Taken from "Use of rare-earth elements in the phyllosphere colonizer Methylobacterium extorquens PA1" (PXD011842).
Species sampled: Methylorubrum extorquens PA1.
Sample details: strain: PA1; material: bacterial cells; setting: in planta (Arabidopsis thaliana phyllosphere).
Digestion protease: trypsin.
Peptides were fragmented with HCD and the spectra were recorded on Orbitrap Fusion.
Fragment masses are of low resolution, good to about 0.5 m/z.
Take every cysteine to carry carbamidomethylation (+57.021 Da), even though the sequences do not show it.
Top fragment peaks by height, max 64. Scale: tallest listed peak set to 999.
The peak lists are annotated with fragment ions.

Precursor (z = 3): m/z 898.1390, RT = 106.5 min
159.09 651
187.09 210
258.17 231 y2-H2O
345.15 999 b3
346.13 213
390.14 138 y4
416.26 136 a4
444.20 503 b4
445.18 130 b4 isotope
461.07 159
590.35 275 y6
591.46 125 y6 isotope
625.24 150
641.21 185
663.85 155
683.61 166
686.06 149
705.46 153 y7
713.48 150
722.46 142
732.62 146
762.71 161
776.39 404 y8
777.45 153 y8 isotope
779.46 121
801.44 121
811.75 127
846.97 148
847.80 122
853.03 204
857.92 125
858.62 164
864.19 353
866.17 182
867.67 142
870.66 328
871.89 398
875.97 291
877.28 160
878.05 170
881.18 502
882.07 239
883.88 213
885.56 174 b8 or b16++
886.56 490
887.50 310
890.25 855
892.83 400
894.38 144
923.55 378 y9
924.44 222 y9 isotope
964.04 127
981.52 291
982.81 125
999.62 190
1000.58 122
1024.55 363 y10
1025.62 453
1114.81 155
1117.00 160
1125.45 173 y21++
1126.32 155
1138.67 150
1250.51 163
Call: SAWVPSEKPFLTVILTFADEAGGTR
P(correct): 99%
Error: +1.6 ppm
Neutral mass: 2691.395 Da
Residues whose order the peaks leave open: S1-W3, P5-L15, E20-A21, G22-R25